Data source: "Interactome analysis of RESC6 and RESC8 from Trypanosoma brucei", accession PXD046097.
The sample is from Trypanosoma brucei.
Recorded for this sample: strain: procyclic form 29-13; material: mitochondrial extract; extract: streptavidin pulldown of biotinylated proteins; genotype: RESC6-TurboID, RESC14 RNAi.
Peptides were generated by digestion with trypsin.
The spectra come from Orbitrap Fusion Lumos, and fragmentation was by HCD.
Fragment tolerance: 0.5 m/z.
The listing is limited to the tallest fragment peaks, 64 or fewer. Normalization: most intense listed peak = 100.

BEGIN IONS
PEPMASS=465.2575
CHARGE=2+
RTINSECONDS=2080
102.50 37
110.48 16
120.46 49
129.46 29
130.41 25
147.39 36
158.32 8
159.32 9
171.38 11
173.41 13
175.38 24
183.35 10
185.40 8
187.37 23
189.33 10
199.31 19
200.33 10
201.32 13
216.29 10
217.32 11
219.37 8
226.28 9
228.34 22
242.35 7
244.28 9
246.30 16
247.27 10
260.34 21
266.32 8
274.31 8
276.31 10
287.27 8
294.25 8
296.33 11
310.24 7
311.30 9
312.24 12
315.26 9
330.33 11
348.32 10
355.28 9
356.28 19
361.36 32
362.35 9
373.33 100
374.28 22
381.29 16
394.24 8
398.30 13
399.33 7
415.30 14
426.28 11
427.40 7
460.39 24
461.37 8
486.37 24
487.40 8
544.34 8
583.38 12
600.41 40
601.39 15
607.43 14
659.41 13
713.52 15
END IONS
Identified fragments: {"y1-NH3": 158.32, "y2": 276.31, "b3-H2O": 312.24, "b3": 330.33, "y3-H2O": 355.28, "y3-NH3": 356.28, "y3": 373.33, "y3 iso1": 374.28, "b4-H2O": 426.28, "y4": 486.37, "y4 iso1": 487.40, "y5-NH3": 583.38, "y5": 600.41, "y5 iso1": 601.39, "y6": 713.52}
Proposed peptide: ESLNIPTR
Match confidence: confident
Competing matches: nothing close
PTMs: none
Elemental formula: C39H68N12O14
Calculated mass: 928.4978 Da
Precursor error: +2.9 ppm
Matched intensity: 31%
Protein match: Paraflagellar rod protein (Tb03.5L5.480, Q580U4)
Position in protein: 11-18
Organism: Trypanosoma brucei
Order not fixed by the main ion series: E1-S2, T7-R8